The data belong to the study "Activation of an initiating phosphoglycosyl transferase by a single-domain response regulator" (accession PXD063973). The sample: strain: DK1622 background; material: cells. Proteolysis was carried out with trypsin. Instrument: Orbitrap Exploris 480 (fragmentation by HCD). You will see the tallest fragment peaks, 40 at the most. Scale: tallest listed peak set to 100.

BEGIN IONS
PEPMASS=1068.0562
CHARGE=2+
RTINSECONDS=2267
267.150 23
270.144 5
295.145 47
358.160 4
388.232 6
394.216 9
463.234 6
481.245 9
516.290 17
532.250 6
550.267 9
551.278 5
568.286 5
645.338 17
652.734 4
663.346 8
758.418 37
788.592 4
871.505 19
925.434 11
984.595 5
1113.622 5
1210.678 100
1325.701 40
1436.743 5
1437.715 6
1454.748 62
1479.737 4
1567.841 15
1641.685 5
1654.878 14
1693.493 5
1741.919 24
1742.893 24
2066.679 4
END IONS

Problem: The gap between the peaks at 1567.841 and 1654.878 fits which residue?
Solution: Peak-to-peak difference 87.037; matches serine (S), residue mass 87.032.

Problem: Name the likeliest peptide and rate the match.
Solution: FFVSSIEDPELILEQNVR (0.99)

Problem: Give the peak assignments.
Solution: 1210.678 -> y10, 1454.748 -> y12, 295.145 -> b2, 1325.701 -> y11, 758.418 -> y6, 1741.919 -> y15, 267.150 -> a2, 871.505 -> y7, 645.338 -> y5, 516.290 -> y4, 1567.841 -> y13, 1654.878 -> y14, 925.434 -> b8, 394.216 -> b3, 550.267 -> b5-H2O, 481.245 -> b4, 663.346 -> y11++, 388.232 -> y3, 463.234 -> b4-H2O, 1437.715 -> y12-NH3, 1113.622 -> y9, 568.286 -> b5, 1436.743 -> y12-H2O, 984.595 -> y8, 358.160 -> internal IED

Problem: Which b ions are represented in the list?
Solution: b2, b3, b4, b5 and b8.

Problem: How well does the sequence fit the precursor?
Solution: +1.5 ppm, based on a calculated m/z of 1068.0546.

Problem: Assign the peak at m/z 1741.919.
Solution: The ion y15 accounts for m/z 1741.919: the last 15 residues (SSIEDPELILEQNVR), charge 1+.